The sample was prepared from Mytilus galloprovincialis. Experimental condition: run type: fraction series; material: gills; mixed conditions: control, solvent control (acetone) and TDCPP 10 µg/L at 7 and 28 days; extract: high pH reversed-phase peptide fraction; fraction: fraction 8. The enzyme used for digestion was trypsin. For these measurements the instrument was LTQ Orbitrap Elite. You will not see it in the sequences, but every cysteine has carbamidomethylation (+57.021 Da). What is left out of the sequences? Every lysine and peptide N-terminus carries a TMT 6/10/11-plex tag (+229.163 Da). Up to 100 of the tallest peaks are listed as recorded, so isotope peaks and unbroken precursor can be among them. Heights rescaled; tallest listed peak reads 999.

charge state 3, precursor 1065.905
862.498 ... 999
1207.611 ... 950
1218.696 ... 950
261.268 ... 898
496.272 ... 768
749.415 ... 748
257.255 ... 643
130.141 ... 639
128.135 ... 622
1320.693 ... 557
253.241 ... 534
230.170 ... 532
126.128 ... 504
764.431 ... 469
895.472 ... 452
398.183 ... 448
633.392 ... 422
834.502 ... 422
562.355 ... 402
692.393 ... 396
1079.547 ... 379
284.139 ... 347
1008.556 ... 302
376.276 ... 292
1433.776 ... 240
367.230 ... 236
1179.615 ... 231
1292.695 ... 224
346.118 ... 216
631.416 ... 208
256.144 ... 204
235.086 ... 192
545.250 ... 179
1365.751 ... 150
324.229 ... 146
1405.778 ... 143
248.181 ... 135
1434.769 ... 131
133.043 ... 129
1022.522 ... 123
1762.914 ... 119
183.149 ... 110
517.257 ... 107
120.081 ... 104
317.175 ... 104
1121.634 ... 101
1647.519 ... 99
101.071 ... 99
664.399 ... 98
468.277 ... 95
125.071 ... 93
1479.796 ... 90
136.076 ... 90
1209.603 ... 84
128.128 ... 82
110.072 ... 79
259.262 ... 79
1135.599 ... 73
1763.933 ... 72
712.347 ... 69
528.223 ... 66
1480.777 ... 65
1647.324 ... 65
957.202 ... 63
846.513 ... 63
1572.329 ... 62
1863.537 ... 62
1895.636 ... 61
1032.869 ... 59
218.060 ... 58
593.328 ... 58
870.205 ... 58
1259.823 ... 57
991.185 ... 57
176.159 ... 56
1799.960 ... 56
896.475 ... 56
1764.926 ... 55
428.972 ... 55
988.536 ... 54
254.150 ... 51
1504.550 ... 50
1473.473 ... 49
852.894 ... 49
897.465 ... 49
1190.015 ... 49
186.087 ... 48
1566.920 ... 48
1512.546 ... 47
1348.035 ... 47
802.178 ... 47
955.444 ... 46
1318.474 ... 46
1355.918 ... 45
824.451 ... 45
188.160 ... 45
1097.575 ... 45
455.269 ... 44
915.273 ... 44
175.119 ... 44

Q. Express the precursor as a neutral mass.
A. It is 3194.693 Da, since (m/z − 1.00728) × 3 gives that value.

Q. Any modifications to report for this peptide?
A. No, none to report.

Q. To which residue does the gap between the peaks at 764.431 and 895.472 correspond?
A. The spacing of 131.041 matches methionine (M), whose residue mass is 131.040.

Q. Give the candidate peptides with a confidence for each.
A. HEPVGICGQIIPWNFPLLMMAWK, 99%

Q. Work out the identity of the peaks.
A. 101.071 = immonium Q, 110.072 = immonium H, 120.081 = immonium F, 126.128 = reporter ion, 128.128 = reporter ion, 128.135 = reporter ion, 130.141 = reporter ion, 133.043 = immonium C(cam), 186.087 = int(GQ), 218.060 = int(CG), 230.170 = whole tag, 254.150 = int(PVG), 256.144 = int(PW-CO), 284.139 = int(PW), 324.229 = int(IIP), 346.118 = int(CGQ), 367.230 = b1, 376.276 = y1, 398.183 = int(PWN), 455.269 = int(PLLM), 468.277 = a2, 496.272 = b2, 545.250 = int(PWNF), 562.355 = y2, 593.328 = b3, 633.392 = y3, 664.399 = a4, 692.393 = b4, 749.415 = b5, 764.431 = y4, 834.502 = a6, 862.498 = b6, 895.472 = y5, 896.475 = y5 isotope, 1008.556 = y6, 1022.522 = b7, 1079.547 = b8, 1121.634 = y7, 1179.615 = a9, 1207.611 = b9, 1218.696 = y8, 1292.695 = a10, 1320.693 = b10, 1365.751 = y9, 1405.778 = a11, 1433.776 = b11, 1434.769 = b11 isotope, 1479.796 = y10

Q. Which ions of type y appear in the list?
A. y1, y2, y3, y4, y5, y6, y7, y8, y9 and y10.

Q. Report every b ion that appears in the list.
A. b1, b2, b3, b4, b5, b6, b7, b8, b9, b10 and b11.

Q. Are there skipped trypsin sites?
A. None were missed.